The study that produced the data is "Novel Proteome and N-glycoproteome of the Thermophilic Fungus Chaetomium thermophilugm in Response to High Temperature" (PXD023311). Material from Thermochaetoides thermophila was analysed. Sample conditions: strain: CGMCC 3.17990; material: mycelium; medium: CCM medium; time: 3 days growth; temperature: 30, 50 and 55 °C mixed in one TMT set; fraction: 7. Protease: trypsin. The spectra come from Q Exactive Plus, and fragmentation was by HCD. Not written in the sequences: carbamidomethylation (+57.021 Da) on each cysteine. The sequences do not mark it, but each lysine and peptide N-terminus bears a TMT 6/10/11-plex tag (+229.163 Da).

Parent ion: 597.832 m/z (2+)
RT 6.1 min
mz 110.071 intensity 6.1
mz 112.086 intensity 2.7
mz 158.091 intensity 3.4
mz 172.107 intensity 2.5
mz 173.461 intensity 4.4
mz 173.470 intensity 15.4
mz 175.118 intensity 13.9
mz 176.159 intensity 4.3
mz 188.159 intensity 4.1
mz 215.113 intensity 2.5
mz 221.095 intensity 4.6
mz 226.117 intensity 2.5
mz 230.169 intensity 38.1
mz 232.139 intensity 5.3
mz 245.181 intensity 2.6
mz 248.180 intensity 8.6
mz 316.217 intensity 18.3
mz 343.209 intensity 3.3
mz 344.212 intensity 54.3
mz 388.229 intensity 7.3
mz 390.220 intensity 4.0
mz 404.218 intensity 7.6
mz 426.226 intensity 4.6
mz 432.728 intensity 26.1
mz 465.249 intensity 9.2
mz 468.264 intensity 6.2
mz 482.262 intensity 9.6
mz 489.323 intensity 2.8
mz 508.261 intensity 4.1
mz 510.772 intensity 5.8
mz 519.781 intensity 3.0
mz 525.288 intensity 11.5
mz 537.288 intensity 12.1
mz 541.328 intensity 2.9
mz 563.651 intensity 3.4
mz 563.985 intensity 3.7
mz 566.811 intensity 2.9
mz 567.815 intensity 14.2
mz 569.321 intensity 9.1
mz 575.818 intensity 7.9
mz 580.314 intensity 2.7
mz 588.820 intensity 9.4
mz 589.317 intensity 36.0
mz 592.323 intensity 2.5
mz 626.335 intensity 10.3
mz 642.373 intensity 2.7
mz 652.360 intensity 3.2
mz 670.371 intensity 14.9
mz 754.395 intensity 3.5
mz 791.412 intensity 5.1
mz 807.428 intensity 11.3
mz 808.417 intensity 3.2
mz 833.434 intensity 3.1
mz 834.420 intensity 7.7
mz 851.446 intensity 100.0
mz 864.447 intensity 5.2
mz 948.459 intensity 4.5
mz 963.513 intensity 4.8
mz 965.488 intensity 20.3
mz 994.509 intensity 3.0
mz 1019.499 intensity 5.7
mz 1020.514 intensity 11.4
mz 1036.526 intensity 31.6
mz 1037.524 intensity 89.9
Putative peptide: NPQTHGVGR, confident, 99%
Modifications: only the fixed ones; Share of listed intensity explained: 60%; Backbone bonds with an ion: 8 of 8; Species: Chaetomium thermophilum; Order not fixed by the main ion series: none
Annotated peaks:
mz 110.071 intensity 6.1 immonium H
mz 112.086 intensity 2.7 immonium R-NH3
mz 158.091 intensity 3.4 y1-NH3
mz 172.107 intensity 2.5 ?
mz 173.461 intensity 4.4 ?
mz 173.470 intensity 15.4 ?
mz 175.118 intensity 13.9 y1
mz 176.159 intensity 4.3 ?
mz 188.159 intensity 4.1 ?
mz 215.113 intensity 2.5 y2-NH3
mz 221.095 intensity 4.6 ?
mz 226.117 intensity 2.5 PQ internal
mz 230.169 intensity 38.1 intact tag
mz 232.139 intensity 5.3 y2
mz 245.181 intensity 2.6 ?
mz 248.180 intensity 8.6 ?
mz 316.217 intensity 18.3 a1
mz 343.209 intensity 3.3 ?
mz 344.212 intensity 54.3 b1
mz 388.229 intensity 7.3 y4
mz 390.220 intensity 4.0 ?
mz 404.218 intensity 7.6 b5++
mz 426.226 intensity 4.6 y8++
mz 432.728 intensity 26.1 b6++
mz 465.249 intensity 9.2 ?
mz 468.264 intensity 6.2 ?
mz 482.262 intensity 9.6 b7++
mz 489.323 intensity 2.8 ?
mz 508.261 intensity 4.1 y5-NH3
mz 510.772 intensity 5.8 b8++
mz 519.781 intensity 3.0 ?
mz 525.288 intensity 11.5 y5
mz 537.288 intensity 12.1 ?
mz 541.328 intensity 2.9 a3
mz 563.651 intensity 3.4 ?
mz 563.985 intensity 3.7 ?
mz 566.811 intensity 2.9 ?
mz 567.815 intensity 14.2 ?
mz 569.321 intensity 9.1 b3
mz 575.818 intensity 7.9 ?
mz 580.314 intensity 2.7 ?
mz 588.820 intensity 9.4 p-H2O++
mz 589.317 intensity 36.0 p-NH3++
mz 592.323 intensity 2.5 ?
mz 626.335 intensity 10.3 y6
mz 642.373 intensity 2.7 a4
mz 652.360 intensity 3.2 b4-H2O
mz 670.371 intensity 14.9 b4
mz 754.395 intensity 3.5 y7
mz 791.412 intensity 5.1 ?
mz 807.428 intensity 11.3 b5
mz 808.417 intensity 3.2 ?
mz 833.434 intensity 3.1 y8-H2O
mz 834.420 intensity 7.7 y8-NH3
mz 851.446 intensity 100.0 y8
mz 864.447 intensity 5.2 b6
mz 948.459 intensity 4.5 ?
mz 963.513 intensity 4.8 b7
mz 965.488 intensity 20.3 ?
mz 994.509 intensity 3.0 ?
mz 1019.499 intensity 5.7 ?
mz 1020.514 intensity 11.4 ?
mz 1036.526 intensity 31.6 ?
mz 1037.524 intensity 89.9 ?